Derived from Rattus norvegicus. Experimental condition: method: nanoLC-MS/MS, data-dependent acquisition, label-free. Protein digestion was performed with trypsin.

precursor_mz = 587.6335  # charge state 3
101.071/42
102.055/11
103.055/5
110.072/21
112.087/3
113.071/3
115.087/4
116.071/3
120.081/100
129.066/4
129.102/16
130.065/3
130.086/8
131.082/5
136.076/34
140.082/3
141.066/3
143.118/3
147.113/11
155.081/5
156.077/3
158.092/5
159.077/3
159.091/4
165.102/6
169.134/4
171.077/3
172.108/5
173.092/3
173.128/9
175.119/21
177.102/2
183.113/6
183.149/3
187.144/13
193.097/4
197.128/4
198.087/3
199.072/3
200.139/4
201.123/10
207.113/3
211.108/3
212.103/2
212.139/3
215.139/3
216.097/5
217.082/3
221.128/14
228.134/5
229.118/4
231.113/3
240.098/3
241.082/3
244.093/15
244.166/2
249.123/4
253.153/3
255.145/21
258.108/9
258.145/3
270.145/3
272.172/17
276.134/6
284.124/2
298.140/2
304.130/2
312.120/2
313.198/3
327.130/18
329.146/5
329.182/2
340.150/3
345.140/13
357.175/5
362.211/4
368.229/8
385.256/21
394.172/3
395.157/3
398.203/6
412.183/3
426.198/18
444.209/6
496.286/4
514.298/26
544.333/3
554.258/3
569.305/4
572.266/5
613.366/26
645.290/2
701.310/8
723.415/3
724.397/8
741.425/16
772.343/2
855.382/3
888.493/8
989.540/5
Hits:
1) (+57.02)-ADTVQEATFQVELPR - 0.85
PTMs: carbamidomethylation on the N-terminus | Molecular formula: C76H121N21O27 | Monoisotopic mass: 1759.8741 Da | Precursor mass error: +2.6 ppm | Bond coverage: 14 of 14 | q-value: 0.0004 | Protein's organism: Rattus norvegicus | Observed mass: 1759.879 Da
Fragment assignments:
y1: 175.119
y2: 272.172
y3: 385.256
y4: 514.298
y5: 613.366
y6: 741.425
y7: 888.493
y8: 989.540
b1: 129.066
b2: 244.093
b3: 345.140
b4: 444.209
b5: 572.266
b6: 701.310
b7: 772.343
y1-17: 158.092
y2-17: 255.145
y3-17: 368.229
y4-18: 496.286
y6-18: 723.415
y6-17: 724.397
y6-18^2: 362.211
b3-18: 327.130
b4-18: 426.198
b5-18: 554.258
b8-18: 855.382
a1: 101.071
a2: 216.097
int. AT-18: 155.081
int. AT: 173.092
int. TV-28: 173.128
int. TV-18: 183.113
int. DT-18: 199.072
int. VQ-28: 200.139
int. TV: 201.123
int. VE-18: 211.108
int. DT: 217.082
int. TF-28: 221.128
int. VQ: 228.134
int. VE: 229.118
int. TF-18: 231.113
int. QE-18: 240.098
int. TF: 249.123
int. QE: 258.108
int. FQ: 276.134
int. QEA: 329.146
int. TVQ: 329.182
int. VQE: 357.175
immonium E: 102.055
immonium R-17: 112.087
immonium F: 120.081